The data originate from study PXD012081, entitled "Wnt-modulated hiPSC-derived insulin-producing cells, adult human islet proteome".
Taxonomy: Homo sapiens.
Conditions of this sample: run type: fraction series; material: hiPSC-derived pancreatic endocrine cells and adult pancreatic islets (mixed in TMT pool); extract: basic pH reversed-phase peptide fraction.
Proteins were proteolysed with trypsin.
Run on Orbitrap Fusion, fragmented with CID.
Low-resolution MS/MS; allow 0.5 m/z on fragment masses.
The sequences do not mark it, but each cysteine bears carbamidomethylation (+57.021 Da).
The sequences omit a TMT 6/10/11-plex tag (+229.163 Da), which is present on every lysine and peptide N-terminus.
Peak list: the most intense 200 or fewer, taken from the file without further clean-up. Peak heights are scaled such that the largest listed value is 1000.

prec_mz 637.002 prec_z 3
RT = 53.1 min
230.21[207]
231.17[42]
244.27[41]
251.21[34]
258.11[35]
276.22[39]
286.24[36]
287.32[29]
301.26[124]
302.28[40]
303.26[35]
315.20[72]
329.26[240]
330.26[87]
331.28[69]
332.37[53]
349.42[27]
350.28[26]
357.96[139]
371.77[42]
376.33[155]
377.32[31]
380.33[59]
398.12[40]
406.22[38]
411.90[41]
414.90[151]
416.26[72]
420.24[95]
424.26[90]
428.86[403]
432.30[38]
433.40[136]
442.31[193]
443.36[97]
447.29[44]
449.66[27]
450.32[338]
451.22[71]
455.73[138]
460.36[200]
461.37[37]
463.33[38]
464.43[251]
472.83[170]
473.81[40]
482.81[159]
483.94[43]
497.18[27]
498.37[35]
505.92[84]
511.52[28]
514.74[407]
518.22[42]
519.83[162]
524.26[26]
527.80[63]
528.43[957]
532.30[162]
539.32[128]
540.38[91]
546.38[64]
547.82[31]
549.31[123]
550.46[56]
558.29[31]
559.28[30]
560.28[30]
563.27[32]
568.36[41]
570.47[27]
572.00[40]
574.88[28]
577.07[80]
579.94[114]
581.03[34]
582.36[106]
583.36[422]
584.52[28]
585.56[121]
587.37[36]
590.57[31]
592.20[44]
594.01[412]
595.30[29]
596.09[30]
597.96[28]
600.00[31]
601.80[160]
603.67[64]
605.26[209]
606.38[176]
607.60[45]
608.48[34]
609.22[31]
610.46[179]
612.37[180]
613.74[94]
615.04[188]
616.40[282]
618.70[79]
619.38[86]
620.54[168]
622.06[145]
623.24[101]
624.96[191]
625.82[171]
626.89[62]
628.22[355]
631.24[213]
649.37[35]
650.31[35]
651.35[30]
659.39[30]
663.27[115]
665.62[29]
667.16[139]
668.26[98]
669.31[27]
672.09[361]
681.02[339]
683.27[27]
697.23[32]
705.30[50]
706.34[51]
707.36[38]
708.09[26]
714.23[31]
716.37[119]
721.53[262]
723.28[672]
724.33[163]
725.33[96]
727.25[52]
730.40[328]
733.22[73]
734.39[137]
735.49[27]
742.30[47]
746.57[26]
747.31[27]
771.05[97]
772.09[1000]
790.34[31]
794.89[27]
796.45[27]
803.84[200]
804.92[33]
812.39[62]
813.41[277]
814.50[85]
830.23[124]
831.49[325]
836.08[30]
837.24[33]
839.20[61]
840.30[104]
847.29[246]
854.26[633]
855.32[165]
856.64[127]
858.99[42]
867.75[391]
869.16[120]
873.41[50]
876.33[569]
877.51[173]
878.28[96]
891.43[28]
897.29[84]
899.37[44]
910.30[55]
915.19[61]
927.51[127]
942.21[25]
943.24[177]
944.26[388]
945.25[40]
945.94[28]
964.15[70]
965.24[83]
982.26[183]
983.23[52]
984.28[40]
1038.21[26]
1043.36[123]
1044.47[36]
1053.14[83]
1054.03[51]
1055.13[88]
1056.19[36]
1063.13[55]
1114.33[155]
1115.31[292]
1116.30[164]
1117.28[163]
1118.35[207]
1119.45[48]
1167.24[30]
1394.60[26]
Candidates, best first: {"RENLNAQMSSVFQR": "99%"}
Elemental formula: C77[13C]4H134N25[15N]O25S | Monoisotopic mass: 1907.9839 Da | Bonds covered: 10 of 13 | Taxon: Homo sapiens | Neutral mass: 1907.984 Da
Peak labels:
mz,ion
428.86,b5 2+
450.32,y3
451.22,y3 isotope
464.43,b6 2+
528.43,b7 2+
549.31,y4
550.46,y4 isotope
594.01,b8 2+
628.22,b9-H2O 2+
631.24,prec-H2O 3+
681.02,b10 2+
723.28,y6
730.40,b11 2+
742.30,b4
803.84,b12 2+
854.26,y7
855.32,y7 isotope
867.75,b13 2+
927.51,b6
982.26,y8
983.23,y8 isotope
1394.60,y12